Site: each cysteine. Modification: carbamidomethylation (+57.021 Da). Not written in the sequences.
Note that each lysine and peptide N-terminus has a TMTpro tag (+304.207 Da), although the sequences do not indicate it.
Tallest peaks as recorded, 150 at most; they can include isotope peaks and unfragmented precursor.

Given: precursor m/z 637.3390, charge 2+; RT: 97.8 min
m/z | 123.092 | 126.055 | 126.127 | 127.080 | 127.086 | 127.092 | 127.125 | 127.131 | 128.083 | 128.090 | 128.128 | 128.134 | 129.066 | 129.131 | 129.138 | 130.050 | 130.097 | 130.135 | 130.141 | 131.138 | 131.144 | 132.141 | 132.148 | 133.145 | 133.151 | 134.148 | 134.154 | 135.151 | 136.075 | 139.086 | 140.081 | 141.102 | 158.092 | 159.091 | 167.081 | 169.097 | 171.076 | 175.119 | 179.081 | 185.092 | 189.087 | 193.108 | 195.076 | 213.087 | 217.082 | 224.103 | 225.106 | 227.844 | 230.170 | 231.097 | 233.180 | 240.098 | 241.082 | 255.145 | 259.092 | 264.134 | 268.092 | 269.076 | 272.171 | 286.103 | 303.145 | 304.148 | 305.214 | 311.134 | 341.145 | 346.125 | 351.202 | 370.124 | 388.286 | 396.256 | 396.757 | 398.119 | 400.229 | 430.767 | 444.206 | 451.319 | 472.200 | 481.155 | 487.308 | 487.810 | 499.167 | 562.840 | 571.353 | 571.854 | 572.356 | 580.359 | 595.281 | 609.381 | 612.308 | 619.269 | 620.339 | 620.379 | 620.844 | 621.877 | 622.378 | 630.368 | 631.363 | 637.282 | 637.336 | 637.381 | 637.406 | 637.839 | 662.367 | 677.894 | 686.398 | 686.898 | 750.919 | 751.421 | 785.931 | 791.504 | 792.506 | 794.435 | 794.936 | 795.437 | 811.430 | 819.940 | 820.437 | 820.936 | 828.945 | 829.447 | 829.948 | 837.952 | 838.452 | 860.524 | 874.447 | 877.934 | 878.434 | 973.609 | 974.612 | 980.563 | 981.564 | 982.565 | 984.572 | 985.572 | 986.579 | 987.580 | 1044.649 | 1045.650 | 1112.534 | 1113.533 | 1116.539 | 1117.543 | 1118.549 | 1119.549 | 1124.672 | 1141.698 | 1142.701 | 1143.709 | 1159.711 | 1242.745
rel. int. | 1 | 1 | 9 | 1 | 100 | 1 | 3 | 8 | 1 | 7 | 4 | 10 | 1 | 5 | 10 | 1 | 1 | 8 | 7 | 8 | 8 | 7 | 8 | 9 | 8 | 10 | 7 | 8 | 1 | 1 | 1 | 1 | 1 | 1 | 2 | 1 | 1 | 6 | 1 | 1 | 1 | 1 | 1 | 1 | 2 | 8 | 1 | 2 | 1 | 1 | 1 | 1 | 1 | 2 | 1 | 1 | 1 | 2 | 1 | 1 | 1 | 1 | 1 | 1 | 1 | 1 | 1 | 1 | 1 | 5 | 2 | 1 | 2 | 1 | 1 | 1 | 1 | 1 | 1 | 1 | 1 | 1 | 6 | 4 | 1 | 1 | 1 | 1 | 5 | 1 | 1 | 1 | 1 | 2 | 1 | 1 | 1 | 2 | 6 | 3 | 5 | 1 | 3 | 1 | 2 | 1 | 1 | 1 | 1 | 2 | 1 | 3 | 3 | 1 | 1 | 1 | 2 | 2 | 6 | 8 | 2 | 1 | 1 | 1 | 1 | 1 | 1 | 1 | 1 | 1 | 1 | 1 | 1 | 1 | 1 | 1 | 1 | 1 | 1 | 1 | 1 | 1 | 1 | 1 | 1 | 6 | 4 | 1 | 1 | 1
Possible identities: {"ELDPDQPR": "90%"}
Bond coverage: 4 of 7
Peak assignments: 175.119: y1, 272.171: y2, 400.229: y3, 612.308: y5, 662.367: b3, 874.447: b5, 158.092: y1-NH3, 255.145: y2-NH3, 595.281: y5-NH3, 637.336: parent++, 305.214: cleaved tag, 126.127: tag reporter, 127.125: tag reporter, 127.131: tag reporter, 128.128: tag reporter, 128.134: tag reporter, 129.131: tag reporter, 129.138: tag reporter, 130.135: tag reporter, 130.141: tag reporter, 131.138: tag reporter, 131.144: tag reporter, 132.141: tag reporter, 132.148: tag reporter, 133.145: tag reporter, 133.151: tag reporter, 134.148: tag reporter, 134.154: tag reporter, 135.151: tag reporter, 637.839: parent++ M+1

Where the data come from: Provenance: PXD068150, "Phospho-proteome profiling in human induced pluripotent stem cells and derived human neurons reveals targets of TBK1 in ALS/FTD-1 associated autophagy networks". Species: Homo sapiens. Experimental condition: method: TMTpro 18-plex, Orbitrap HCD MS2. Proteolytic enzyme: trypsin. Note that fragmentation was by HCD.